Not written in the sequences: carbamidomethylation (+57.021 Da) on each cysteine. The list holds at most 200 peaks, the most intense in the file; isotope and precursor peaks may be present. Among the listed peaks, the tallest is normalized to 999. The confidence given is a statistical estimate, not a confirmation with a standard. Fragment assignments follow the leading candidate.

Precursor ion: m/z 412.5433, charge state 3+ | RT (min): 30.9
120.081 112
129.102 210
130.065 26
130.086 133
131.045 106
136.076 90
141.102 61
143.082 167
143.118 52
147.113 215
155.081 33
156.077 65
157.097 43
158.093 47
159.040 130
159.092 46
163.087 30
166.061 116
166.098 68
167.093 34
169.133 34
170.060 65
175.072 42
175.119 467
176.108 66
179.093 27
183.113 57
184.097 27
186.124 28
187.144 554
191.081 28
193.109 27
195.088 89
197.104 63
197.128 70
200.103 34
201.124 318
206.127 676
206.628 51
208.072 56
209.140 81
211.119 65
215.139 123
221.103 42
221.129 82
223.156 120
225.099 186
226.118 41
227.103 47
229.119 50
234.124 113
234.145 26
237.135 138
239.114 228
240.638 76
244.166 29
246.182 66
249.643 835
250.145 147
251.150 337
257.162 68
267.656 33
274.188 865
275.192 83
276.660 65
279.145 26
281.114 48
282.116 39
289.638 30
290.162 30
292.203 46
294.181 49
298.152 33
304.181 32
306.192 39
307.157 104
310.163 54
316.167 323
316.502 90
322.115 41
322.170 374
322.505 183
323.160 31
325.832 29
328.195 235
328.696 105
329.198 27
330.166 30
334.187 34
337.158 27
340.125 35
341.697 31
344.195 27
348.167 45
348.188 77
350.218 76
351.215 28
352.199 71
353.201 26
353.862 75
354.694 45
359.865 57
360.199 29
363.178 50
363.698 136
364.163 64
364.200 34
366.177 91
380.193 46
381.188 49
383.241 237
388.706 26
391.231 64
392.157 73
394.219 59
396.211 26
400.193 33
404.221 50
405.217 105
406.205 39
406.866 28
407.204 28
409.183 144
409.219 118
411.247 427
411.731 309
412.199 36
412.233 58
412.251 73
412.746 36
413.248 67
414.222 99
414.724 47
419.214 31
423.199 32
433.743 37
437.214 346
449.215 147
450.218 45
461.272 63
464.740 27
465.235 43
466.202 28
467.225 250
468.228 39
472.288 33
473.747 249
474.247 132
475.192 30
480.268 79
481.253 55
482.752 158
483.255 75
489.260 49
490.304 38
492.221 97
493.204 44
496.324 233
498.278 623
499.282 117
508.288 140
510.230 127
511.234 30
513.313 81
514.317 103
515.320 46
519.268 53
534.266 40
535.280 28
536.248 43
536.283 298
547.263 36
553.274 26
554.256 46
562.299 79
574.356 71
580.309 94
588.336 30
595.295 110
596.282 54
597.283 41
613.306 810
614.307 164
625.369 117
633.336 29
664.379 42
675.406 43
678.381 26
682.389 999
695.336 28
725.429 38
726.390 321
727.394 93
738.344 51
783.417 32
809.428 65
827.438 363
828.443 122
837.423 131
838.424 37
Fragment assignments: 175.119 (y1), 274.188 (y2), 206.127 (y3++), 498.278 (y4), 249.643 (y4++), 613.306 (y5), 307.157 (y5++), 726.390 (y6), 363.698 (y6++), 827.438 (y7), 414.222 (y7++), 482.752 (y8++), 322.170 (y8+++), 359.865 (y9+++), 159.040 (b1), 409.183 (b3), 510.230 (b4), 738.344 (b6), 158.093 (y1-NH3), 257.162 (y2-NH3), 394.219 (y3-NH3), 480.268 (y4-H2O), 481.253 (y4-NH3), 240.638 (y4-H2O++), 595.295 (y5-H2O), 596.282 (y5-NH3), 298.152 (y5-H2O++), 354.694 (y6-H2O++), 809.428 (y7-H2O), 405.217 (y7-H2O++), 473.747 (y8-H2O++), 492.221 (b4-H2O), 131.045 (a1), 381.188 (a3), 406.866 (p-NH3+++), 187.144 (internal-TL-CO), 197.104 (internal-SH-CO), 197.128 (internal-TL-H2O), 201.124 (internal-LD-CO), 209.140 (internal-HV-CO), 211.119 (internal-HT-CO), 215.139 (internal-TL), 221.103 (internal-HT-H2O), 223.156 (internal-LH-CO), 225.099 (internal-SH), 229.119 (internal-LD), 237.135 (internal-HV), 239.114 (internal-HT), 251.150 (internal-LH), 322.115 (internal-DSH-H2O), 330.166 (internal-TLD), 334.187 (internal-LHT-H2O), 340.125 (internal-DSH), 352.199 (internal-LHT), 467.225 (internal-HTLD), 206.628 (y3++ isotope), 250.145 (y4++ isotope), 275.192 (y2 isotope), 322.505 (y8+++ isotope), 353.201 (internal-LHT isotope), 360.199 (y9+++ isotope), 364.200 (y6++ isotope), 407.204 (p-NH3+++ isotope), 414.724 (y7++ isotope), 468.228 (internal-HTLD isotope), 474.247 (y8-H2O++ isotope), 483.255 (y8++ isotope), 499.282 (y4 isotope), 511.234 (b4 isotope), 597.283 (y5-NH3 isotope), 614.307 (y5 isotope), 727.394 (y6 isotope), 828.443 (y7 isotope)
Sequence: [Carbamyl]-DLHTLDSHVR
Probability: 99%
Lower-ranked matches: none in contention
Modifications: carbamylation on the N-terminus
Share of listed intensity explained: 54%
Cleavages seen: 9 of 9
From protein: E3 ubiquitin-protein ligase UBR4 (UBR4, Q5T4S7)
Residues: 3229-3238

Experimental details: Organism(s): Homo sapiens. Experimental condition: clinical group: histologically normal; time: adult; material: CD4+ T cells; extract: basic reversed-phase peptide fractionation; method: basic reversed-phase fractionation, LTQ Orbitrap Elite; fraction: 19. The peptides come from proteins digested with trypsin. Fragmentation type: HCD.